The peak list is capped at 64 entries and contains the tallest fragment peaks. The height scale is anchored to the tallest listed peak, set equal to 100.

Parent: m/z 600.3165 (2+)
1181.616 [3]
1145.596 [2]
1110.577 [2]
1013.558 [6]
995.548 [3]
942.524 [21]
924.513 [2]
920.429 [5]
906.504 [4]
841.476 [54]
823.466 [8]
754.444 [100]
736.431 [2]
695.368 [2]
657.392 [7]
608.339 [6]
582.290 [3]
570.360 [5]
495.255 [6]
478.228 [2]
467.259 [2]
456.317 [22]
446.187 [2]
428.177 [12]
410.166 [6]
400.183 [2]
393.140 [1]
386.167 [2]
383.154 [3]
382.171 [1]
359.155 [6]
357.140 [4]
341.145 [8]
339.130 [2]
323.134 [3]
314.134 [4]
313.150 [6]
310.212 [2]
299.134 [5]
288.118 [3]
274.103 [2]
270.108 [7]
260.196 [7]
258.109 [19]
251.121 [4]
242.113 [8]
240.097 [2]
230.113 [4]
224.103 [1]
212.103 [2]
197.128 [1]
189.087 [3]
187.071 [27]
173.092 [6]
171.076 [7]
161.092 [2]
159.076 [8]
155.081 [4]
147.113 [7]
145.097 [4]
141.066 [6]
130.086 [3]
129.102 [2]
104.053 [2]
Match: ADATSPSNPVLK 0.99
Modifications: none | Molecular formula: C51H86N14O19 | Monoisotopic mass: 1198.6194 Da | Explained intensity: 84% | Cleavages seen: 9 of 11 | Taxon: Nitrososphaera viennensis | Residues the ladder does not order: A1-D2, P9-V10
Peak labels:
m/z 129.102: y1-H2O
m/z 130.086: y1-NH3
m/z 145.097: int(AT-CO)
m/z 147.113: y1
m/z 155.081: int(AT-H2O)
m/z 159.076: a2
m/z 161.092: int(TS-CO)
m/z 171.076: int(TS-H2O)
m/z 173.092: int(AT)
m/z 187.071: b2
m/z 189.087: int(TS)
m/z 197.128: int(PV)
m/z 212.103: int(NP)
m/z 230.113: a3
m/z 240.097: b3-H2O
m/z 258.109: b3
m/z 260.196: y2
m/z 270.108: int(DAT-H2O)
m/z 288.118: int(DAT)
m/z 299.134: int(PSN)
m/z 310.212: int(PVL)
m/z 341.145: b4-H2O
m/z 359.155: b4
m/z 386.167: int(SPSN)
m/z 428.177: b5-H2O
m/z 446.187: b5
m/z 456.317: y4
m/z 495.255: int(PSNPV)
m/z 570.360: y5
m/z 608.339: int(PSNPVL)
m/z 657.392: y6
m/z 736.431: y7-H2O
m/z 754.444: y7
m/z 823.466: y8-H2O
m/z 841.476: y8
m/z 924.513: y9-H2O
m/z 942.524: y9
m/z 995.548: y10-H2O
m/z 1013.558: y10
m/z 1110.577: y11-H2O

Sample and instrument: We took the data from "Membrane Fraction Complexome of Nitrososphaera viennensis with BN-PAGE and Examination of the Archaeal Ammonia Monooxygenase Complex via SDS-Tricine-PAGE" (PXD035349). Sampled organism(s): Nitrososphaera viennensis EN76. The study characterises the membrane protein complexes of the ammonia-oxidizing archaeon Nitrososphaera viennensis to determine the subunit composition of the ammonia monooxygenase (AMO) complex. Membrane proteins from bioreactor-grown cells were separated by blue native PAGE, and gel bands were analysed by proteomics. The main AMO band was further resolved by SDS-Tricine-PAGE, and an AmoC band was digested with trypsin, chymotrypsin or GluC to distinguish AmoC homologs. Recorded for this sample: strain: EN76; material: membrane fraction; medium: freshwater medium with ammonium chloride and pyruvate; setting: continuous bioreactor culture; extract: n-dodecyl-beta-D-maltoside solubilised membrane proteins, gel bands. Enzymatic digestion was performed using trypsin. Measurements were performed with Q Exactive HF as the instrument. Fragment m/z values are singly charged equivalents where a charge could be assigned, and as recorded otherwise.